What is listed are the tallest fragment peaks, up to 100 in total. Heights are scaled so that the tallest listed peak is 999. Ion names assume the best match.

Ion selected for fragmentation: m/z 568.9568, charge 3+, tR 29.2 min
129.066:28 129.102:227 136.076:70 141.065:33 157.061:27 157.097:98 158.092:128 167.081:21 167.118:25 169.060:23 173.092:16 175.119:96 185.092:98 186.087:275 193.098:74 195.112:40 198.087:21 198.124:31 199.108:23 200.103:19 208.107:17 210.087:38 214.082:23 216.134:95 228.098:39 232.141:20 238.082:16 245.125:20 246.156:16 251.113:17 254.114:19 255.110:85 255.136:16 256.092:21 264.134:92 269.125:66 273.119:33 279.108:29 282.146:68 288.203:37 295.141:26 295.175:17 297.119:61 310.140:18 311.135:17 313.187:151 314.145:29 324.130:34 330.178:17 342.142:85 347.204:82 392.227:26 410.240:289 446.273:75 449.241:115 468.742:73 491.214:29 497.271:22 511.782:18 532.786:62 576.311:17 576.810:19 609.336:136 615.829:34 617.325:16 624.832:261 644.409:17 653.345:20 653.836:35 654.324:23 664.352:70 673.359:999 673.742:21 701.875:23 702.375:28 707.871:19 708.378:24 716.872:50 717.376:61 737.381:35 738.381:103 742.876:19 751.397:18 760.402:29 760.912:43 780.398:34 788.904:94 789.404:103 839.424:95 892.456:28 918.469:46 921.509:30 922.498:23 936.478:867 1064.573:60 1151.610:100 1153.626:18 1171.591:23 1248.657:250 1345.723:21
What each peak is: 129.066 [b1], 136.076 [Y immonium], 157.097 [SP-CO internal], 158.092 [a2], 167.081 [SP-H2O internal], 167.118 [PP-CO internal], 173.092 [TA internal], 175.119 [y1], 185.092 [SP internal], 186.087 [b2], 195.112 [PP internal], 198.124 [SK-H2O internal], 199.108 [PT internal], 216.134 [SK internal], 245.125 [a3], 246.156 [y2], 255.110 [b3-H2O], 264.134 [SPP-H2O internal], 273.119 [b3], 282.146 [SPP internal], 295.175 [PSK-H2O internal], 313.187 [PSK internal], 330.178 [y3-NH3], 342.142 [b4-H2O], 347.204 [y3], 410.240 [PPSK internal], 446.273 [y4], 468.742 [y8²⁺], 491.214 [PTEY internal], 532.786 [y9²⁺], 576.311 [y10²⁺], 576.810 [y10²⁺ iso1], 609.336 [y5], 615.829 [y11-H2O²⁺], 624.832 [y11²⁺], 664.352 [y12-H2O²⁺], 673.359 [y12²⁺], 707.871 [y13-H2O²⁺], 708.378 [y13-H2O²⁺ iso1], 716.872 [y13²⁺], 717.376 [y13²⁺ iso1], 738.381 [y6], 780.398 [y15-NH3²⁺], 788.904 [y15²⁺], 789.404 [y15²⁺ iso1], 839.424 [y7], 918.469 [y8-H2O], 936.478 [y8], 1064.573 [y9], 1151.610 [y10], 1248.657 [y11], 1345.723 [y12]
Likeliest peptide: (cam)-AGSSPPSKPTEYVTAR
Assignment confidence: 0.85
PTMs: carbamidomethylation on the N-terminus
Theoretical neutral mass: 1703.8479 Da
Mass error: +0.4 ppm
Intensity explained: 78%
Measured neutral mass: 1703.849 Da
Order taken from the database: none

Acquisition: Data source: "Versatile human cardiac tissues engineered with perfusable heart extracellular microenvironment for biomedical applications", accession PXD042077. The sample was prepared from Sus scrofa domesticus. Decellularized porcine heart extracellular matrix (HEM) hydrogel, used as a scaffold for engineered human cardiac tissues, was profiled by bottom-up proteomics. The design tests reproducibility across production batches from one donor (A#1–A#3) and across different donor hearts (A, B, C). Recorded for this sample: material: decellularized heart extracellular matrix hydrogel. Protease for the digest: trypsin. Fragmentation was carried out by HCD, with Q Exactive HF as the instrument.